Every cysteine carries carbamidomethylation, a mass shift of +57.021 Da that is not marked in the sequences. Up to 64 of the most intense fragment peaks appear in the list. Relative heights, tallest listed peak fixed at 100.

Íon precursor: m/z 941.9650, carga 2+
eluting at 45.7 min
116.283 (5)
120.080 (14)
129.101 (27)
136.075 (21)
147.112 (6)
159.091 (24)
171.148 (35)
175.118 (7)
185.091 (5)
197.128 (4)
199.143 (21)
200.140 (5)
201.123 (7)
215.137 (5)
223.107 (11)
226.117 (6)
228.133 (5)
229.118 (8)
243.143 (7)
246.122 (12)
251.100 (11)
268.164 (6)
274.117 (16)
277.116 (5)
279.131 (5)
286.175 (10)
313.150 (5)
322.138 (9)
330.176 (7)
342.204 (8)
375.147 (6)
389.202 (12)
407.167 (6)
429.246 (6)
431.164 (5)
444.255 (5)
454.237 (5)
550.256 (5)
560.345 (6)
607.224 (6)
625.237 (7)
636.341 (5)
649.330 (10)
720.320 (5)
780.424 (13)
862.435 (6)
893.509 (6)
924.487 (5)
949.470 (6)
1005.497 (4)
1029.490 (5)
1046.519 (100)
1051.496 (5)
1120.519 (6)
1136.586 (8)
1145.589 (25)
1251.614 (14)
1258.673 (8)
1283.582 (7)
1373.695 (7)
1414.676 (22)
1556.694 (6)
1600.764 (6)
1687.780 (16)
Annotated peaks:
1046.519  y9+
1145.589  y10+
136.075  immonium Y
120.080  immonium F
251.100  b2+
223.107  a2+
322.138  b3+
1258.673  y11+
625.237  b6+
175.118  y1+
1373.695  y12+
607.224  b6-H2O+
862.435  y7+
375.147  int(ASTD)
949.470  y8+
1029.490  y9-NH3+
636.341  y5+
720.320  b7-H2O+
Call: SYASTDLVPSPENFLSR
Estimated probability: 50%
Not ruled out: SYASTDIVPSPENFLSR, 50%
Observed mass: 1881.915 Da

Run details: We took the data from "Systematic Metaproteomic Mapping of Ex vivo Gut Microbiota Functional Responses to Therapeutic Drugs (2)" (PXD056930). Conditions of this sample: organism: human gut metagenome; material: feces (ex vivo cultured gut microbiota). The protease used was trypsin. How were the spectra acquired? On Orbitrap Exploris 480, using HCD.